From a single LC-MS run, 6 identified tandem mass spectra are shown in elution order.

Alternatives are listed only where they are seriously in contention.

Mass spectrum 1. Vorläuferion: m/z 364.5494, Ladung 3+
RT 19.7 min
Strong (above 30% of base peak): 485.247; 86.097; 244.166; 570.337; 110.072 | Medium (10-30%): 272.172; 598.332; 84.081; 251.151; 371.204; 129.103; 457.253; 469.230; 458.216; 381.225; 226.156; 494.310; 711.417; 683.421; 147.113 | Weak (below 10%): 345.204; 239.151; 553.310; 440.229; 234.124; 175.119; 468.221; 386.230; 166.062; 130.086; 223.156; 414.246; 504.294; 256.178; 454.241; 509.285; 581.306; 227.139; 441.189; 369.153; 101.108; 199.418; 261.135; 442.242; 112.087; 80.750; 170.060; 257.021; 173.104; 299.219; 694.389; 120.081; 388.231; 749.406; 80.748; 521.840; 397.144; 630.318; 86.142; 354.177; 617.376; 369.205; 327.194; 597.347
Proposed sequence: VRDNILHPK (99%)
Backbone bonds with an ion: 7 of 8 | Precursor neutral mass: 1090.626 Da | Order not shown by the fragments: V1-R2
Fragment annotation:
147.113,y1+
244.166,y2+
381.225,y3+
494.310,y4+
256.178,b2+
371.204,b3+
485.247,b4+
598.332,b5+
711.417,b6+
129.103,y1-H2O+
130.086,y1-NH3+
226.156,y2-H2O+
227.139,y2-NH3+
239.151,b2-NH3+
354.177,b3-NH3+
468.221,b4-NH3+
234.124,b4-H2O++
581.306,b5-NH3+
694.389,b6-NH3+
457.253,a4+
570.337,a5+
683.421,a6+
223.156,internal LH-CO
251.151,internal LH
84.081,immonium K-NH3
86.097,immonium L/I
101.108,immonium K
110.072,immonium H
112.087,immonium R-NH3

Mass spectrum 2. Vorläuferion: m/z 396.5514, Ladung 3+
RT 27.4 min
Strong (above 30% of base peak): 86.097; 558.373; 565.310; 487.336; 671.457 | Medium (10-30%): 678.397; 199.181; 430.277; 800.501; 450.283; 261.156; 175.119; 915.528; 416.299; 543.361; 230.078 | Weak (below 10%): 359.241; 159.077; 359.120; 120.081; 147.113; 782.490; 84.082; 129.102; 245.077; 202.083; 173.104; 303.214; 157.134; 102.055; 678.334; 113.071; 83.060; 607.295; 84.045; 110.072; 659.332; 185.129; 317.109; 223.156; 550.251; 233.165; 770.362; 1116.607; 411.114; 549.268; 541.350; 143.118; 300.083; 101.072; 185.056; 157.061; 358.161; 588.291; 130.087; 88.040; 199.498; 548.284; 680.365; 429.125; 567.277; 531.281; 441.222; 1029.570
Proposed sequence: ASNDELAAIRK (99%)
Backbone bonds with an ion: 10 of 10 | Precursor neutral mass: 1186.632 Da | Order not shown by the fragments: none
Fragment annotation:
147.113,y1+
303.214,y2+
416.299,y3+
487.336,y4+
558.373,y5+
671.457,y6+
800.501,y7+
915.528,y8+
1029.570,y9+
1116.607,y10+
159.077,b2+
129.102,y1-H2O+
130.087,y1-NH3+
541.350,y5-NH3+
782.490,y7-H2O+
157.134,internal LA-CO
185.129,internal LA
202.083,internal SN
230.078,internal ND
245.077,internal DE
317.109,internal SND
358.161,internal DEL
359.120,internal NDE
84.045,immonium E-H2O
84.082,immonium K-NH3
86.097,immonium L/I
88.040,immonium D
102.055,immonium E

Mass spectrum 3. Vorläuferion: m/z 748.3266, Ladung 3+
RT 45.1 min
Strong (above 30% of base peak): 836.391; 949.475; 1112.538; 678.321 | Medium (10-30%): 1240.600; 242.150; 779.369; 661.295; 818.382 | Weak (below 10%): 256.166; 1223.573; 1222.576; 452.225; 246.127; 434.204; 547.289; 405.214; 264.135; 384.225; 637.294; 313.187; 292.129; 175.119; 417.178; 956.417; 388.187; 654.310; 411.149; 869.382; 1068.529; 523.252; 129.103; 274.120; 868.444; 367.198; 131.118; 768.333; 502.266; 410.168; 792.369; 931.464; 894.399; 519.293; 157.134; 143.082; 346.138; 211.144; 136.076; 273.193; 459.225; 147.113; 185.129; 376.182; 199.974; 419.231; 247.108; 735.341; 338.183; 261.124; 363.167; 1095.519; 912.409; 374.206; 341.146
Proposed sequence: QPSDPTTGQIDM(ox)STMNFNDK (90%)
Backbone bonds with an ion: 8 of 19 | Precursor neutral mass: 2241.958 Da | Order not shown by the fragments: Q1-Q9, I10-M12, N18-D19
Fragment annotation:
147.113,y1+
376.182,y3+
523.252,y4+
637.294,y5+
768.333,y6+
869.382,y7+
956.417,y8+
912.409,b9+
129.103,y1-H2O+
410.168,b4-H2O+
411.149,b4-NH3+
894.399,b9-H2O+
Looks chimeric with: AAIQYIGTPENYR [z=2] - b2+ 143.082, y1+ 175.119, b3+ 256.166, y2+ 338.183, b4+ 384.225, y3+ 452.225, b5+ 547.289, y5+ 678.321, y6+ 779.369, y7+ 836.391, y8+ 949.475, y9+ 1112.538, y10+ 1240.600

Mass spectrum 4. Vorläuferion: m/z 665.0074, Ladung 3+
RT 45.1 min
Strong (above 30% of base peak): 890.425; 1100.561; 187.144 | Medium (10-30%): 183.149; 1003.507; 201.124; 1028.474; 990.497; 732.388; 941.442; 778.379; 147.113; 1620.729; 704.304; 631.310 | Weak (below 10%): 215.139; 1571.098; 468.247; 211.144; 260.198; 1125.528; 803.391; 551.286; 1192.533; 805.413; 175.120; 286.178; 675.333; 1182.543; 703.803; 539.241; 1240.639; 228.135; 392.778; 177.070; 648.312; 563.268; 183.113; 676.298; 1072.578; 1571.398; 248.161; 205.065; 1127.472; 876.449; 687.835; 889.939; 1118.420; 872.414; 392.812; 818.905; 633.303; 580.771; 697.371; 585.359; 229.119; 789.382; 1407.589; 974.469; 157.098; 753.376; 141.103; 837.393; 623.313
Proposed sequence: TIAAHC(cam)VHINAGEMDILK (99%)
Backbone bonds with an ion: 13 of 17 | Precursor neutral mass: 1992.000 Da | Order not shown by the fragments: T1-I2, H5-V7, M14-D15
Fragment annotation:
147.113,y1+
260.198,y2+
187.144,y3++
805.413,y7+
876.449,y8+
990.497,y9+
1240.639,y11+
818.905,y14++
889.939,y16++
215.139,b2+
286.178,b3+
753.376,b7+
890.425,b8+
623.313,b12++
687.835,b13++
1620.729,b15+
872.414,b8-H2O+
228.135,internal IN
Looks chimeric with: DIPISQEEIER [z=2] - y1+ 175.120, b2+ 229.119, y5+ 675.333, y6+ 803.391, y8+ 1003.507, y9+ 1100.561

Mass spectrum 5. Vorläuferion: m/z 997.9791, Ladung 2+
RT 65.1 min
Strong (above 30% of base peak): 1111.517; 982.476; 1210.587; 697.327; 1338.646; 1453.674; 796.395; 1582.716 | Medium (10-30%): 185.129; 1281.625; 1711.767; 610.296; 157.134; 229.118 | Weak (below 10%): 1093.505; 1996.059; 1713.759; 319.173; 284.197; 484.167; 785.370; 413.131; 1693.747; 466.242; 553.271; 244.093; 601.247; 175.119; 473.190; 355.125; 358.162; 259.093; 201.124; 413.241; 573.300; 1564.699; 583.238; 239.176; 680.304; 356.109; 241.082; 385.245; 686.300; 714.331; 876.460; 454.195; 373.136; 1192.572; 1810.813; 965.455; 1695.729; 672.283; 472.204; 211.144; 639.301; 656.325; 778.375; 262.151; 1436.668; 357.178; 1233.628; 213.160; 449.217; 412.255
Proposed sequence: ALVEEDGAVEWVSGSFGSR (99%)
Backbone bonds with an ion: 17 of 18 | Precursor neutral mass: 1993.944 Da | Order not shown by the fragments: A1-L2
Fragment annotation:
175.119,y1+
262.151,y2+
319.173,y3+
466.242,y4+
553.271,y5+
610.296,y6+
697.327,y7+
796.395,y8+
982.476,y9+
1111.517,y10+
1210.587,y11+
1281.625,y12+
1338.646,y13+
1453.674,y14+
1582.716,y15+
1711.767,y16+
1810.813,y17+
185.129,b2+
284.197,b3+
413.241,b4+
714.331,b7+
785.370,b8+
449.217,y4-NH3+
680.304,y7-NH3+
965.455,y9-NH3+
1093.505,y10-H2O+
1192.572,y11-H2O+
1564.699,y15-H2O+
1693.747,y16-H2O+
639.301,b6-H2O+
157.134,a2+
385.245,a4+
201.124,internal VE-CO
213.160,internal LV
229.118,internal VE
241.082,internal EE-H2O
244.093,internal DGA
259.093,internal EE
357.178,internal GAVE
358.162,internal VEE
373.136,internal EDGA
473.190,internal VEED

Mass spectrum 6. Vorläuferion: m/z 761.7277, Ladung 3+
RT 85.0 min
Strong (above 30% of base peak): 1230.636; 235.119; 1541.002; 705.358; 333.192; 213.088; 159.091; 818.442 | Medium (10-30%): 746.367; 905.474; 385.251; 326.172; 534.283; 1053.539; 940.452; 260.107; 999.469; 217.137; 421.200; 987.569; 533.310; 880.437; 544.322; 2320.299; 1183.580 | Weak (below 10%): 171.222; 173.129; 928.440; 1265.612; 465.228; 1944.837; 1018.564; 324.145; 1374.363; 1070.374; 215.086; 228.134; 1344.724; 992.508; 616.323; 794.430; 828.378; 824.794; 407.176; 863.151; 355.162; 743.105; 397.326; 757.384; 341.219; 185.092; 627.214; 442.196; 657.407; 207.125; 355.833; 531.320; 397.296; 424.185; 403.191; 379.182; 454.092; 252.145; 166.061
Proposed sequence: GAMFIPHWIPDLSIGDSIWK (99%)
Backbone bonds with an ion: 10 of 19 | Precursor neutral mass: 2282.161 Da | Order not shown by the fragments: G1-M3, I5-W8, P10-D11, G15-D16, S17-I18, W19-K20
Fragment annotation:
333.192,y2+
533.310,y4+
705.358,y6+
818.442,y7+
905.474,y8+
1018.564,y9+
1230.636,y11+
260.107,b3+
407.176,b4+
940.452,b8+
1053.539,b9+
1265.612,b11+
379.182,a4+
185.092,internal PD-CO
207.125,internal PH-CO
213.088,internal PD
235.119,internal PH
324.145,internal HW
326.172,internal IPD
421.200,internal PHW
534.283,internal IPHW
746.367,internal PHWIPD
159.091,immonium W

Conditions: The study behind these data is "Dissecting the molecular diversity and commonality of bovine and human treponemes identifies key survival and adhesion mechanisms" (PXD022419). Experimental condition: organism: Treponema phagedenis; material: cell pellet. Enzyme: trypsin. The instrument in this experiment was Q Exactive.